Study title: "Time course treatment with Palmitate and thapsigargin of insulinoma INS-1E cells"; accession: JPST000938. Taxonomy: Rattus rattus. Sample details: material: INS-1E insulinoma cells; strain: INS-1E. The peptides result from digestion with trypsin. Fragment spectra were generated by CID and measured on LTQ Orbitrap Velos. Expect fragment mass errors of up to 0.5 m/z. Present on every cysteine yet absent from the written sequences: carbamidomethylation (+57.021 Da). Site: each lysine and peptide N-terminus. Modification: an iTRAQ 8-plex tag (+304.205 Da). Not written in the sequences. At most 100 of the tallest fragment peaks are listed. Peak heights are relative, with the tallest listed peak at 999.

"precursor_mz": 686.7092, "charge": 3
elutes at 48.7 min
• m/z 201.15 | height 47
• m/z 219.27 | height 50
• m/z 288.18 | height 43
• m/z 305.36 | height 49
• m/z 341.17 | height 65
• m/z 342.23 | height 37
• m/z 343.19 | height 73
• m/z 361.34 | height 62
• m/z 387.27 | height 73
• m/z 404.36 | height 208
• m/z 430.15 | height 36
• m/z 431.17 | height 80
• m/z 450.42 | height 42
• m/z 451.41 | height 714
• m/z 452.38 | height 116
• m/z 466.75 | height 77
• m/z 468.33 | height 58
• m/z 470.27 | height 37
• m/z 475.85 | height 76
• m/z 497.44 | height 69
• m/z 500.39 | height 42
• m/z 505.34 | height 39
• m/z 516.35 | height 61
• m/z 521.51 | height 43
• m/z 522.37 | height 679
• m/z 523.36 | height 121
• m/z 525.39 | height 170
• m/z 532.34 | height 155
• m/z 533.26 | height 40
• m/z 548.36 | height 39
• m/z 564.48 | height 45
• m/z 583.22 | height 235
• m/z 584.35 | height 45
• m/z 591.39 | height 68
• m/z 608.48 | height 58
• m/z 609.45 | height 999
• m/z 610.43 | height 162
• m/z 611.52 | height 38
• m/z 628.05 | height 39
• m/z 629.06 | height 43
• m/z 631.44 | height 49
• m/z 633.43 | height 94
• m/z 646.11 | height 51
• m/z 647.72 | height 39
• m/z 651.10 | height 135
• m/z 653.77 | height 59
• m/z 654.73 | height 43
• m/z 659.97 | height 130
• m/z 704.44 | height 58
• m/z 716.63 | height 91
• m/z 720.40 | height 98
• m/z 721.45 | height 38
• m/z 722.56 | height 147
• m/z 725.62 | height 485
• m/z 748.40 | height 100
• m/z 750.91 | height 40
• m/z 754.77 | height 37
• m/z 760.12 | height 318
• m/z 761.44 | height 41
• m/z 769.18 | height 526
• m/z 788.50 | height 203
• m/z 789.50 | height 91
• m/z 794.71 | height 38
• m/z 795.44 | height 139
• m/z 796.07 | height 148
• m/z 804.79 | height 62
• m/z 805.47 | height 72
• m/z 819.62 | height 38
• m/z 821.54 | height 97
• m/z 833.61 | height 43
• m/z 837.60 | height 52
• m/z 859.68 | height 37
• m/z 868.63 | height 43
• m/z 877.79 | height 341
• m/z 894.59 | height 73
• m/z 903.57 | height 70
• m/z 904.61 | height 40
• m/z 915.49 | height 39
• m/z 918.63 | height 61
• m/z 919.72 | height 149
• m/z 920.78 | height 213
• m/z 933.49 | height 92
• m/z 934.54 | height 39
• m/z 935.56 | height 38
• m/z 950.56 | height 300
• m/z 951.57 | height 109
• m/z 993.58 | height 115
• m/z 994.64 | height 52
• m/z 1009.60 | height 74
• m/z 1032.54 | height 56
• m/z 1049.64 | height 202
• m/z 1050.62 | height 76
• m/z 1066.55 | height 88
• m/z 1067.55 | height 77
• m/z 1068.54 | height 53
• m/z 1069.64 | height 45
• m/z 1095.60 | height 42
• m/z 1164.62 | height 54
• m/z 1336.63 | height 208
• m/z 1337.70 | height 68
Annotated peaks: y1 = 451.41, y2 = 522.37, y3 = 609.45, y4 = 722.56, y5 = 837.60, y6 = 894.59, y7 = 1009.60, b1 = 404.36, b2 = 532.34, b3 = 633.43, b4 = 720.40, b5 = 821.54, b6 = 950.56, b7 = 1049.64, b7++ = 525.39, b8 = 1164.62, b8++ = 583.22, b10 = 1336.63, b11++ = 725.62, b12++ = 769.18, y3-H2O = 591.39, b6-NH3 = 933.49, b10-H2O++ = 659.97, b11-H2O++ = 716.63, b12-H2O++ = 760.12, b13-H2O++ = 795.44, y1 isotope = 452.38, y2 isotope = 523.36, b2 isotope = 533.26, y3 isotope = 610.43, b4 isotope = 721.45, b6-NH3 isotope = 934.54, b6 isotope = 951.57, b7 isotope = 1050.62, b10 isotope = 1337.70
Call: VQTSTEVDGDLSAK
Estimated probability: 0.99
Formula: C73[13C]14H148N22[15N]2O32; Calculated monoisotopic mass: 2057.1102 Da; Precursor mass error: -2.1 ppm; Share of listed intensity explained: 62%; From protein: Myosin IXb (Myo9b, A0ABK0LIG1); Protein positions: 1340-1353; Order not fixed by the main ion series: none